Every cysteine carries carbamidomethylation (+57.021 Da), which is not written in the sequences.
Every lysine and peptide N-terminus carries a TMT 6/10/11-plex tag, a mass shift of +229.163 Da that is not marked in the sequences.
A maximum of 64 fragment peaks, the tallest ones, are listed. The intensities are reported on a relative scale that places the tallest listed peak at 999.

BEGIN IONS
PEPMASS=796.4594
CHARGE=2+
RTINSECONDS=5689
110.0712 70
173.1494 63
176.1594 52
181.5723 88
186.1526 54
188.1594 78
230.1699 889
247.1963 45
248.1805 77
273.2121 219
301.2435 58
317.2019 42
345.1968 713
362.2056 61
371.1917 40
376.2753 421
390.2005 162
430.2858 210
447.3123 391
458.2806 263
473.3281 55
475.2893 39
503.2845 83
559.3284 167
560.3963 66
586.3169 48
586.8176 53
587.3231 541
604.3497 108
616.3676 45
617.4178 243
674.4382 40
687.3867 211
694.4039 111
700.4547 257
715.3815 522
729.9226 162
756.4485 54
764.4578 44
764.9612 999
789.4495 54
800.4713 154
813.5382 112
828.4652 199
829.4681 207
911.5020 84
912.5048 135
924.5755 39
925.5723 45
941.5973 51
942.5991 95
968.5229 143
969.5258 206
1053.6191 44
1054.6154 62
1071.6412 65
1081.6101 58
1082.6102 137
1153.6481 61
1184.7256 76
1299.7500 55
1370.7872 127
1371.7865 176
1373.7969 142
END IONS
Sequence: DLEQLM(+15.99)GIAK (prob. 99%)
Molecular formula: C64[13C]8H124N14[15N]2O21S; Calculated mass: 1590.9057 Da; Explained intensity: 58%; Measured neutral mass: 1590.904 Da; Residues whose order the peaks leave open: none
Peak labels: 230.1699 cleaved tag, 345.1968 b1, 587.3231 b3, 715.3815 b4, 376.2753 y1, 447.3123 y2, 458.2806 b2, 700.4547 y5-64, 617.4178 y4, 687.3867 a4, 430.2858 a2, 829.4681 b5 isotope, 828.4652 b5, 559.3284 a3, 800.4713 a5, 968.5229 b7-64, 813.5382 y6-64, 911.5020 b6-64, 560.3963 y3, 1081.6101 b8-64, 941.5973 y7-64, 764.4578 y5, 317.2019 a1, 371.1917 LEQ internal

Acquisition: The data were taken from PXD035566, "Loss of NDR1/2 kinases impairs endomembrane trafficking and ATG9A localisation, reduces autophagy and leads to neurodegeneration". Species sampled: Mus musculus. Conditions of this sample: strain: C57BL/6J background; material: hippocampus; time: postnatal day 20; extract: total proteome (phospho-enrichment flow-through), high-pH reversed-phase fraction; tmt mix: 5 control and 5 Ndr1/2 double knockout hippocampi; fraction: high-pH fraction 4. Enzyme: trypsin. How were the spectra acquired? On Orbitrap Eclipse, using HCD.